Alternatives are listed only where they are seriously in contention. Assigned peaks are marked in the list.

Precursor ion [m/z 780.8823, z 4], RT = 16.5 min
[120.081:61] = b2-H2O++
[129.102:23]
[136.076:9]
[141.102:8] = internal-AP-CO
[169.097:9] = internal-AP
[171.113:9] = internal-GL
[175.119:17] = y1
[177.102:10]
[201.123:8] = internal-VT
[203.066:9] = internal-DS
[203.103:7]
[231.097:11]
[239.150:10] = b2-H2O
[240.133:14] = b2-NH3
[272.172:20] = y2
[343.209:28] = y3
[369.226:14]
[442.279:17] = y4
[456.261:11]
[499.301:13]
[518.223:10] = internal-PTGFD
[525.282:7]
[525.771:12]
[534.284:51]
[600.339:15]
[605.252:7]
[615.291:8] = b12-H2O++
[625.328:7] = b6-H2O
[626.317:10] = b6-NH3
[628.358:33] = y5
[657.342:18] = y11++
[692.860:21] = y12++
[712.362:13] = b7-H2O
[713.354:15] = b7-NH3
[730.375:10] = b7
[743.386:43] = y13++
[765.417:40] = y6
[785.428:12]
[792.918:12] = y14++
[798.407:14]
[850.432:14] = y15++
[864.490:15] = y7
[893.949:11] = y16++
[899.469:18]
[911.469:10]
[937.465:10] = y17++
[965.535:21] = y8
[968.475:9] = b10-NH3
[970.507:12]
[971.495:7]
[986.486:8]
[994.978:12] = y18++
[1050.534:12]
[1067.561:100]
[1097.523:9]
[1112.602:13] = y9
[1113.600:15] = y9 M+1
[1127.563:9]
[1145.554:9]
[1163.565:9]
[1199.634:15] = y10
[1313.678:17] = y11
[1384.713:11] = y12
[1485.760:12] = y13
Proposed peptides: {"QKTGLDSPTGFDSSDVTANSFTVHWVAPR": "99%"}
Precursor error: +1.7 ppm
Matched intensity: 60%
Cleavages seen: 19 of 28
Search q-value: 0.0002
Order not fixed by the main ion series: Q1-S7, P8-F11
Further peaks fit a co-eluting peptide: TETITGFQVDAIPANGQTPVQR (3+), giving b2 231.10, y4 499.30, y7 785.43, y8 899.47, y9 970.51, y10 1067.56, b11 1163.57

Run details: Single run from the rat cardiomyoblast cell line H9c2, labelled GA. Sample details: strain: H9c2. The digestion used trypsin. Method used for fragmentation: HCD.